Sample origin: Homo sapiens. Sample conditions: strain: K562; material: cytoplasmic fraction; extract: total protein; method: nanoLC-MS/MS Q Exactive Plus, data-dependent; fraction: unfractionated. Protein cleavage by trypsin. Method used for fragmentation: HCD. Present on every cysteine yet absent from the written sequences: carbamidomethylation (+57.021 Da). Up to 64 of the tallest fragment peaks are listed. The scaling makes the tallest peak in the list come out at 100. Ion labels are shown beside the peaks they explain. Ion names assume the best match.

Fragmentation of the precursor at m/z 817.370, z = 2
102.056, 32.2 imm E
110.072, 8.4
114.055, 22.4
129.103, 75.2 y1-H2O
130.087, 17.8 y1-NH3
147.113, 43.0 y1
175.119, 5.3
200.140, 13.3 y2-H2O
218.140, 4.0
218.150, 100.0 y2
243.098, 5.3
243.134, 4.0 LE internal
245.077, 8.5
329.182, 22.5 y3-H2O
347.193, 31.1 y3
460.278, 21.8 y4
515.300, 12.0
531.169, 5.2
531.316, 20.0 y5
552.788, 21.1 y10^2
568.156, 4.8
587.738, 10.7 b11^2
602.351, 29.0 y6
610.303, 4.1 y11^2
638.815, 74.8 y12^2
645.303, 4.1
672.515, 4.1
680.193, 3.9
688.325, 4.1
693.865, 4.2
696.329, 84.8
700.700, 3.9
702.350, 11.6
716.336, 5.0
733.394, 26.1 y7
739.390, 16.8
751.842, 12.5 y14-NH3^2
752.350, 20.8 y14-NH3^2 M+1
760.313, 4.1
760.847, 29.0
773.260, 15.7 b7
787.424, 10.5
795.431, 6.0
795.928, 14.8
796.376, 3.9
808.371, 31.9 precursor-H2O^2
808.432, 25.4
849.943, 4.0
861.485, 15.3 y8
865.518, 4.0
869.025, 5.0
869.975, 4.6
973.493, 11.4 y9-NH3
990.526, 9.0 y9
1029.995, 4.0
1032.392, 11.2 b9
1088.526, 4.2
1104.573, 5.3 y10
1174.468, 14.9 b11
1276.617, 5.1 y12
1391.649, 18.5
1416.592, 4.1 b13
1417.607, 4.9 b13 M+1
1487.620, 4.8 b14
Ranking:
1. (+43.01)-AENGDNEKMAALEAK | 0.90
Intensity explained: 67%
Backbone bonds with an ion: 12 of 14
Protein's organism: Homo sapiens
Observed mass: 1632.725 Da
Stretches of unproven order: A1-N3